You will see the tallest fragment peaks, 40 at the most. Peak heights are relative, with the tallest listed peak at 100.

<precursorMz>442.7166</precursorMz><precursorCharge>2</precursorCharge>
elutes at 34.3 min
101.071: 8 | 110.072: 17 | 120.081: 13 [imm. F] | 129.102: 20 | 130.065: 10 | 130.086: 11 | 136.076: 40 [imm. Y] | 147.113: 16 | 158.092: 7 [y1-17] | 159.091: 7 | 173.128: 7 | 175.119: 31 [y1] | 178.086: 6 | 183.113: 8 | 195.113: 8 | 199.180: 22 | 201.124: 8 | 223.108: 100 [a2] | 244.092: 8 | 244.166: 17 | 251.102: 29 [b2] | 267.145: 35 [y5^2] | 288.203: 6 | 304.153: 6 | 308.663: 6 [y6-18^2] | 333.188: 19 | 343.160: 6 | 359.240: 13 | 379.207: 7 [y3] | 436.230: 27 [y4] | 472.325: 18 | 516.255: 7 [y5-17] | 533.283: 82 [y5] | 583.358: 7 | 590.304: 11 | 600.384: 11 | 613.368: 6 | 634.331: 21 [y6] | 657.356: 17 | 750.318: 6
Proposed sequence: SYTPGGFR
Estimated probability: 99%
Close rivals: n/a
Theoretical neutral mass: 883.4188 Da
Explained intensity: 58%
Backbone bonds with an ion: 5 of 7
From protein: Protein 4.1 homolog (cora, Q9V8R9)
Taxon: Drosophila melanogaster
Neutral mass: 883.419 Da

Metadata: The sample was prepared from Drosophila melanogaster. Digestion of the proteins employed trypsin. Precursors were fragmented using HCD; instrument: Q Exactive.